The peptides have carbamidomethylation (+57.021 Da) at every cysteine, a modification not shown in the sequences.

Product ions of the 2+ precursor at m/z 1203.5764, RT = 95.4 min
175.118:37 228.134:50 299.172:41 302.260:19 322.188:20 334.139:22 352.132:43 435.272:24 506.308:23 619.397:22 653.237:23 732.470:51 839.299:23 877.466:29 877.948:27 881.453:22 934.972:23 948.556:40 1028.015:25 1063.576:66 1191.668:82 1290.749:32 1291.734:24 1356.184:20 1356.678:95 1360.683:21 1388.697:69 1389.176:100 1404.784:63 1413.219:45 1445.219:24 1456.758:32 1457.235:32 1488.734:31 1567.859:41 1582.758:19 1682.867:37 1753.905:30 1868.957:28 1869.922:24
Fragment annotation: 175.118 y1 +R, 322.188 y2 +F, 435.272 y3 +L, 506.308 y4 +A, 619.397 y5 +L, 732.470 y6 +I, 948.556 y8 +TD, 1063.576 y9 +D, 1191.668 y10 +K, 1290.749 y11 +V, 1404.784 y12 +N, 1567.859 y13 +Y, 1682.867 y14 +D, 1753.905 y15 +A, 877.466 y15++, 1868.957 y16 +D, 934.972 y16++, 1028.015 y17++ +W, 352.132 b3 +MGY, 653.237 b5 +WD, 839.299 b7 +AD
Peptide: MGYWDADYNVKDTDILALFR
Probability correct: 99%
Modifications: none
Calculated mass: 2405.1362 Da
Mass error: +0.9 ppm
Backbone bonds with an ion: 16 of 19
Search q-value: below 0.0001
From protein: Ribulose bisphosphate carboxylase large chain (rbcL, D1J7D6)
Position in protein: 26-45
Order not fixed by the main ion series: M1-Y3, T13-D14

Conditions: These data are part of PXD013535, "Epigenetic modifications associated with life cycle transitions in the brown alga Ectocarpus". The biological material was derived from Ectocarpus siliculosus. The proteins had been digested by trypsin. Instrument: Q Exactive HF-X (fragmentation by HCD).